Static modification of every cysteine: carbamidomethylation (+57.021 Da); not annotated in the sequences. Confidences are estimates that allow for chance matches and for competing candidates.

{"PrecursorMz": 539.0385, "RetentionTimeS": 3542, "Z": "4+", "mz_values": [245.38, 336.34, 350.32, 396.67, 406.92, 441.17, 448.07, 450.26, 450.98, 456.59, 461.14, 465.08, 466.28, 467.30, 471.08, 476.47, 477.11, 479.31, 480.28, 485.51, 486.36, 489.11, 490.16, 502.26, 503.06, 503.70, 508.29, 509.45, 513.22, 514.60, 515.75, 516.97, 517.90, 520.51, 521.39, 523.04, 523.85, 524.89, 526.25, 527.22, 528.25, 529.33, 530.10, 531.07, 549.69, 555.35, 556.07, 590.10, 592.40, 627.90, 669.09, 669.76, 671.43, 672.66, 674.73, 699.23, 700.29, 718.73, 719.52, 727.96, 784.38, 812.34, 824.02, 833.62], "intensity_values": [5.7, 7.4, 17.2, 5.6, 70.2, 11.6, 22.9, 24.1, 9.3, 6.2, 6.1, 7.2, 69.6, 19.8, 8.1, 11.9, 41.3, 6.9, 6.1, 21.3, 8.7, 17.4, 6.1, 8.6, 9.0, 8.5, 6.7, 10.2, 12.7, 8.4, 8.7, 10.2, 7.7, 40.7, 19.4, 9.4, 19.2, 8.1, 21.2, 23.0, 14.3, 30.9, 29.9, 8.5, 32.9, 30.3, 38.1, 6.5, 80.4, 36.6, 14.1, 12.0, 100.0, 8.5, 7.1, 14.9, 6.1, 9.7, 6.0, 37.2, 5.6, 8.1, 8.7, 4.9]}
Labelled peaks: 396.67 is y7^2, 592.40 is y10^2 +VYE, 627.90 is y11^2 +A, 671.43 is y12^2 +S, 727.96 is y13^2 +L, 556.07 is y15^3 +PL, 489.11 is b4, 245.38 is b4^2, 699.23 is b6 +PL, 350.32 is b6^2, 812.34 is b7 +L, 406.92 is b7^2, 450.26 is b8^2 +S, 490.16 is b4 iso1, 700.29 is b6 iso1
Top hit: HHITPLLSAVYEGHVSCVK[Label:13C(6)] (0.99)
PTMs: a heavy SILAC label on K19
Monoisotopic mass: 2152.1195 Da
Precursor error: +2.5 ppm
Matched intensity: 39%
Protein: Myotrophin (Mtpn, P62774)
Residues: 67-85
Protein's organism: Mus musculus
Measured neutral mass: 2152.125 Da
Stretches of unproven order: H1-T4, P5-L6, V10-E12, G13-K19

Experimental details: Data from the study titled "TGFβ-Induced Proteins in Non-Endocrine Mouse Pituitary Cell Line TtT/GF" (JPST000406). The sample was prepared from Mus musculus. The sample: strain: TtT/GF; material: cultured cells; silac mix: vehicle (light) and SB431542 TGFβ receptor I inhibitor (heavy); fraction: fraction 15. Digested with trypsin. Spectrometer: LTQ Orbitrap. Fragment tolerance: 0.5 m/z.